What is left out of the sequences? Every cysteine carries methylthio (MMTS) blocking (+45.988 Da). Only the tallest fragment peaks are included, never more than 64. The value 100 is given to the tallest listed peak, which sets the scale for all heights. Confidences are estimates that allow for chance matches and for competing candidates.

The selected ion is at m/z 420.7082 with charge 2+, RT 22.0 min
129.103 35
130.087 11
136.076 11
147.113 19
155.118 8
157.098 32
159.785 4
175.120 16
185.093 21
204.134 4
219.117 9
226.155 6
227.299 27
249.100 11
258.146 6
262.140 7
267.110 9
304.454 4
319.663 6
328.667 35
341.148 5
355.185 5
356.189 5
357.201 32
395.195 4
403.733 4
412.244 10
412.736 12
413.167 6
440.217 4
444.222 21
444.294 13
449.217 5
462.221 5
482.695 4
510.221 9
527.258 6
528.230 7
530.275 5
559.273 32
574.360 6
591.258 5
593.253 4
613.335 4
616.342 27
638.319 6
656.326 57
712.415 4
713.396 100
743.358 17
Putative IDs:
* PSPPAEDK: 99%
Modified residues: none | Elemental formula: C36H57N9O14 | Precursor error: -0.8 ppm | Intensity explained: 43% | Bond coverage: 6 of 7 | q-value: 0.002 | Residues the ladder does not order: A5-E6
Annotated peaks: y1-H2O 129.103; y1-NH3 130.087; y1 147.113; a2 157.098; b2 185.093; y2 262.140; y6-H2O²⁺ 319.663; y6²⁺ 328.667; internal-PPAE 395.195; internal-PAED 413.167; y4 462.221; internal-PPAED 510.221; y5 559.273; y6-H2O 638.319; y6 656.326; y7 743.358

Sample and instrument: The biological source of the sample is Arabidopsis thaliana. Recorded for this sample: strain: Col-0; material: seedlings, 7-day-old; extract: streptavidin pull-down of biotinylated proteins, on-bead trypsin digest. Enzyme: trypsin. Instrument = Orbitrap Exploris 480; fragmentation = HCD.